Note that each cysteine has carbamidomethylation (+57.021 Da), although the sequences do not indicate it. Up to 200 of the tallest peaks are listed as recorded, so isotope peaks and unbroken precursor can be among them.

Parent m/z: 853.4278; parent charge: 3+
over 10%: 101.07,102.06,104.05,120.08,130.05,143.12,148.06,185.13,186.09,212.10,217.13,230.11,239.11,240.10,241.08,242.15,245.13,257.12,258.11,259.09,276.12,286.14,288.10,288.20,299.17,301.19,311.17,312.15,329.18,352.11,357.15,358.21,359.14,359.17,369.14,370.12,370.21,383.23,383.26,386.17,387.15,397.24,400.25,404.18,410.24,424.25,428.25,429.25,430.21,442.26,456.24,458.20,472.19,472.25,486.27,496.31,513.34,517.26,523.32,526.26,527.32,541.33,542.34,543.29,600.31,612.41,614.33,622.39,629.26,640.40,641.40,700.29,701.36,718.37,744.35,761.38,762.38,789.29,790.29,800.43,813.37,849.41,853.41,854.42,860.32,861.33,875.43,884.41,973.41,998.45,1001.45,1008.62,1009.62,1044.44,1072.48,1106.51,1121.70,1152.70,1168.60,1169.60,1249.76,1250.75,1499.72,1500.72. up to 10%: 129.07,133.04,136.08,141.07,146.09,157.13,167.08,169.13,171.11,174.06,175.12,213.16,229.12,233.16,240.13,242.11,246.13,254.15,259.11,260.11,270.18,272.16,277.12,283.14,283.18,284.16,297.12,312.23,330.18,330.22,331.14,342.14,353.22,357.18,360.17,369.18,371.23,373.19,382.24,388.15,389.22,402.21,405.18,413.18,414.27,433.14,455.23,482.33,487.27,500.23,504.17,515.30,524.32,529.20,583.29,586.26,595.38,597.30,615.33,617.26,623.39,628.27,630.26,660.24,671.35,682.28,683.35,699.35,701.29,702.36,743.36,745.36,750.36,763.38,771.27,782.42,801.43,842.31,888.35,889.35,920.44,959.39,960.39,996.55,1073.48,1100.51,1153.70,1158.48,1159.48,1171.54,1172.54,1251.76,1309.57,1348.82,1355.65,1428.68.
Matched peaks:
y1+: 148.06
y2+: 276.12
y3+: 404.18
y4+: 517.26
y6+: 761.38
y7+: 875.43
b3+: 230.11
b4+: 329.18
b5+: 428.25
b6+: 541.33
b7+: 640.40
b8+: 800.43
b10+: 996.55
b12+: 1168.60
b14+: 1428.68
b15+: 1499.72
y1-H2O+: 130.05
y2-H2O+: 258.11
y2-NH3+: 259.09
y3-H2O+: 386.17
y3-NH3+: 387.15
y6-H2O+: 743.36
y6-NH3+: 744.35
b2-H2O+: 141.07
b3-H2O+: 212.10
b4-H2O+: 311.17
b5-H2O+: 410.24
b6-H2O+: 523.32
b7-H2O+: 622.39
b8-H2O+: 782.42
a4+: 301.19
a5+: 400.25
a6+: 513.34
a7+: 612.41
int(AV-CO): 143.12
int(AI-CO): 157.13
int(AV): 171.11
int(AI): 185.13
int(AN): 186.09
int(VL): 213.16
int(PF-CO): 217.13
int(IQ): 242.15
int(PF): 245.13
int(TAV-H2O): 254.15
int(QQ): 257.12
int(VC): 260.11
int(AVV): 270.18
int(TAV): 272.16
int(ANP): 283.14
int(IAN): 299.17
int(PVD): 312.15
int(VVL): 312.23
int(PFI): 358.21
int(NPF): 359.17
int(PVDG): 369.18
int(IQQ): 370.21
int(TAVV): 371.23
int(LVC): 373.19
int(AVVL): 383.26
int(FIQ): 389.22
int(ANPF): 430.21
int(DGME): 433.14
int(CPVD): 472.19
int(VLVC): 472.25
int(PFIQ): 486.27
int(PFIQQ): 614.33
int(PVDGME): 629.26
immonium Q: 101.07
immonium E: 102.06
immonium M: 104.05
immonium F: 120.08
immonium C(cam): 133.04
int(PF) isotope: 246.13
y2-H2O+ isotope: 259.11
y2+ isotope: 277.12
b4+ isotope: 330.18
int(NPF) isotope: 360.17
y3-NH3+ isotope: 388.15
y3+ isotope: 405.18
b5+ isotope: 429.25
int(PFIQ) isotope: 487.27
b6-H2O+ isotope: 524.32
b6+ isotope: 542.34
int(PFIQQ) isotope: 615.33
b7-H2O+ isotope: 623.39
int(PVDGME) isotope: 630.26
b7+ isotope: 641.40
y6-NH3+ isotope: 745.36
y6+ isotope: 762.38
y6+ 2nd isotope: 763.38
b12+ isotope: 1169.60
b15+ isotope: 1500.72
Candidate peptides:
- GTAVVLVCPVDGMEAIANPFIQQE, firm, 99%
Mods: only the fixed ones
Error: +2.3 ppm
Share of listed intensity explained: 59%
Protein: U6 snRNA-associated Sm-like protein LSm7 (LOC116290990, A0A6P8HMU2)
Location: 78-101
Observed mass: 2557.262 Da

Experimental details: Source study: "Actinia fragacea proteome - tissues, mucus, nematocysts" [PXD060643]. Source organism: Actinia fragacea. The sample: material: nematocysts; extract: SDT buffer protein extract, trypsin digest. The protein sample was treated with trypsin for digestion. Acquisition was done on Q Exactive HF.